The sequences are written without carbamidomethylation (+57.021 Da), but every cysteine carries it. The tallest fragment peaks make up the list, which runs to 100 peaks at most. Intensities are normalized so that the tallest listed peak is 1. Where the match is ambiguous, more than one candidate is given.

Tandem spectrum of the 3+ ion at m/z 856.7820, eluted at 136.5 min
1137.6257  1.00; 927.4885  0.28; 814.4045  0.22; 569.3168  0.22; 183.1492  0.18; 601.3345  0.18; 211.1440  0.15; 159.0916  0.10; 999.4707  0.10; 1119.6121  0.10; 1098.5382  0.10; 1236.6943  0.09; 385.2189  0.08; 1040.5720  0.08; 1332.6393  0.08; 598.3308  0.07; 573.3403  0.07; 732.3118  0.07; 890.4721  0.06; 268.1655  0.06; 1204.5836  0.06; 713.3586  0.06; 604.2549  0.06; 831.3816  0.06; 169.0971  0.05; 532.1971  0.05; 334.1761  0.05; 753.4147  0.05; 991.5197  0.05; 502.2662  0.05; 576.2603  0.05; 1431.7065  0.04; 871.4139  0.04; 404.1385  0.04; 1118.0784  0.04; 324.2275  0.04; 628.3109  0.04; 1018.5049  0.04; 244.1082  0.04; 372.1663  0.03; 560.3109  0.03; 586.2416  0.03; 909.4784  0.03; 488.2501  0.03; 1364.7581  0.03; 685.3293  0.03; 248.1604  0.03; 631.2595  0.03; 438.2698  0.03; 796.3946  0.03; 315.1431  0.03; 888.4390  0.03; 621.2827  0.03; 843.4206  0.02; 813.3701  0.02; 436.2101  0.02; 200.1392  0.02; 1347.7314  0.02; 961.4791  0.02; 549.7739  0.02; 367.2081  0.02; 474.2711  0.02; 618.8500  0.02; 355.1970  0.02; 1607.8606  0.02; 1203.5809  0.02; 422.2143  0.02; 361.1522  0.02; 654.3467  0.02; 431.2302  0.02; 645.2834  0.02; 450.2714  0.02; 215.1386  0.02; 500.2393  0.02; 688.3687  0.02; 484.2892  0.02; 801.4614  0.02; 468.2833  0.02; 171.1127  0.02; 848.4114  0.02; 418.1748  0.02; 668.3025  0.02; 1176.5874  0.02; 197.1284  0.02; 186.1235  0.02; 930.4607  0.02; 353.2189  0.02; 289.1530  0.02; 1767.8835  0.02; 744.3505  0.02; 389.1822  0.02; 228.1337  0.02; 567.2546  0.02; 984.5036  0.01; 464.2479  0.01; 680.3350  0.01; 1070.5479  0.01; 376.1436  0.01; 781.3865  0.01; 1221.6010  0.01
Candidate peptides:
#1 LGYPAVSLCGWQVPIITDNVHTK (prob. 99%)
Modified residues: only the fixed ones; Theoretical neutral mass: 2567.3206 Da; Precursor error: +1.4 ppm; Bonds covered: 20 of 22; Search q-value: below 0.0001; Protein: Aspartokinase (lysC, O67221); Residues: 88-110; Precursor neutral mass: 2567.324 Da; Order taken from the database: L1-G2, T22-K23
Ions assigned:
ion	m/z
immonium W	159.0916
int(PA)	169.0971
b2	171.1127
int(PI-CO)	183.1492
int(VP)	197.1284
int(QV-CO)	200.1392
int(PI)	211.1440
int(IT)	215.1386
int(QV)	228.1337
int(GW)	244.1082
y2	248.1604
int(PAV)	268.1655
int(WQ)	315.1431
int(PII)	324.2275
b3	334.1761
int(PAVS)	355.1970
int(SLC)	361.1522
y3-H2O	367.2081
int(GWQ)	372.1663
y3	385.2189
int(GYPA)	389.1822
int(CGW)	404.1385
int(SLCG)	418.1748
b4	431.2302
int(QVPI)	438.2698
y8^2+	464.2479
int(PAVSL)	468.2833
a5	474.2711
y4	484.2892
b5	502.2662
int(CGWQ)	532.1971
y10-H2O^2+	560.3109
y10^2+	569.3168
a6	573.3403
y5	598.3308
b6	601.3345
y11^2+	618.8500
int(PAVSLC)	628.3109
int(PIITDN)	654.3467
b7	688.3687
y6	713.3586
y7-H2O	796.3946
y7	814.4045
y8-H2O	909.4784
y8	927.4885
b9	961.4791
y17^2+	984.5036
b10	1018.5049
y9	1040.5720
y20^2+	1118.0784
y10-H2O	1119.6121
y10	1137.6257
a11	1176.5874
b11	1204.5836
y11	1236.6943
b12	1332.6393
y12-NH3	1347.7314
y12	1364.7581
b13	1431.7065
y14	1607.8606
y15	1767.8835

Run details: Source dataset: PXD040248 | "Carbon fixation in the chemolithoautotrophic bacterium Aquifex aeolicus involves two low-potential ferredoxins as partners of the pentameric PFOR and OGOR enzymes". The sample material stems from Aquifex aeolicus. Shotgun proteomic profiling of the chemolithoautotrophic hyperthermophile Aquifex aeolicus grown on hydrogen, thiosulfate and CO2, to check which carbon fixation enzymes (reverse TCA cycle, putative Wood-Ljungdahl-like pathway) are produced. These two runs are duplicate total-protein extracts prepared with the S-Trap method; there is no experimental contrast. Digestion protease: trypsin. The peptide ions were fragmented by HCD; the mass spectrometer was Q Exactive.